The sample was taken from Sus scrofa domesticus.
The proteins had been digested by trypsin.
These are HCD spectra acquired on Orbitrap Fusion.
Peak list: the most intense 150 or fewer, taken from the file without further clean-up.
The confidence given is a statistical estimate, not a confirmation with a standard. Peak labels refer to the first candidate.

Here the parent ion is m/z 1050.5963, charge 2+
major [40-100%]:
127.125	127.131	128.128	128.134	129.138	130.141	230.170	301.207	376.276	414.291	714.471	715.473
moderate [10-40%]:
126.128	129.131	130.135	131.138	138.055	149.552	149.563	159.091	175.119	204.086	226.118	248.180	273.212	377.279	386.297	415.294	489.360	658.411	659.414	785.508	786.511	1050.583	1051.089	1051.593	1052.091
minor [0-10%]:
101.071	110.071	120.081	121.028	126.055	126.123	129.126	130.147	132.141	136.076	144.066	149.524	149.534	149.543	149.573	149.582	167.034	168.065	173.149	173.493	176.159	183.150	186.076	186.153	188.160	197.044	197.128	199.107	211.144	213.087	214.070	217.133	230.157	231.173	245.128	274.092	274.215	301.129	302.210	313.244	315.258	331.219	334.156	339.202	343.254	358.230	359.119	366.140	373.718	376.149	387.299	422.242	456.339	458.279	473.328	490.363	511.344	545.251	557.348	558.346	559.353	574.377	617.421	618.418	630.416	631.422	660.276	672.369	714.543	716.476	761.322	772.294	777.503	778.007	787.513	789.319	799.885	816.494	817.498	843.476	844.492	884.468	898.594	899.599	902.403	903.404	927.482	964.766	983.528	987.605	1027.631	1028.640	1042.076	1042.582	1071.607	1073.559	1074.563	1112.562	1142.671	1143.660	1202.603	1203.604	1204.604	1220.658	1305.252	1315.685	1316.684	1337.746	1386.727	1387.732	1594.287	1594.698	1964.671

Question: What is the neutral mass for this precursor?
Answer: From (m/z − 1.00728) × 2 we get 2099.178 Da.

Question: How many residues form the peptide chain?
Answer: Residues: 14.

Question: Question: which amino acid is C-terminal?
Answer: Residue: lysine (K).

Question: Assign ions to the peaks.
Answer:
376.276,y1
489.360,y2
617.421,y3
714.471,y4
785.508,y5
898.594,y6
1027.631,y7
1142.671,y8
301.207,b1
414.291,b2
511.344,b3
658.411,b4
844.492,b5
1073.559,b7
1202.603,b8
1315.685,b9
1386.727,b10
273.212,a1
386.297,a2
630.416,a4
816.494,a5
1042.076,precursor-NH3++
183.150,LP-CO internal
211.144,LP internal
217.133,PF-CO internal
226.118,PQ internal
245.128,PF internal
301.129,WN internal
334.156,FW internal
339.202,PQI internal
359.119,NDE internal
545.251,PFWN internal
660.276,PFWND internal
789.319,PFWNDE internal
101.071,imm Q
120.081,imm F
159.091,imm W
230.170,cleaved tag
126.123,reporter ion
126.128,reporter ion
127.125,reporter ion
127.131,reporter ion
128.128,reporter ion
128.134,reporter ion
129.126,reporter ion
129.131,reporter ion
129.138,reporter ion
130.135,reporter ion
130.141,reporter ion
130.147,reporter ion
131.138,reporter ion
132.141,reporter ion 13C
231.173,cleaved tag 13C
274.215,a1 13C
302.210,b1 13C
377.279,y1 13C
387.299,a2 13C
415.294,b2 13C
490.363,y2 13C
631.422,a4 13C
659.414,b4 13C
715.473,y4 13C
716.476,y4 13C2
786.511,y5 13C
787.513,y5 13C2
817.498,a5 13C
899.599,y6 13C
1028.640,y7 13C
1042.582,precursor-NH3++ 13C
1203.604,b8 13C
1204.604,b8 13C2
1387.732,b10 13C

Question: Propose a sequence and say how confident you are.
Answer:
1) [+229.1629]-ALPFWNDEIAPQIK[+229.1629]	0.99

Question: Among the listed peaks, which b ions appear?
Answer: b1, b2, b3, b4, b5, b7, b8, b9 and b10.

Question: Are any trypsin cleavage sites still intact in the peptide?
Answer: No, none.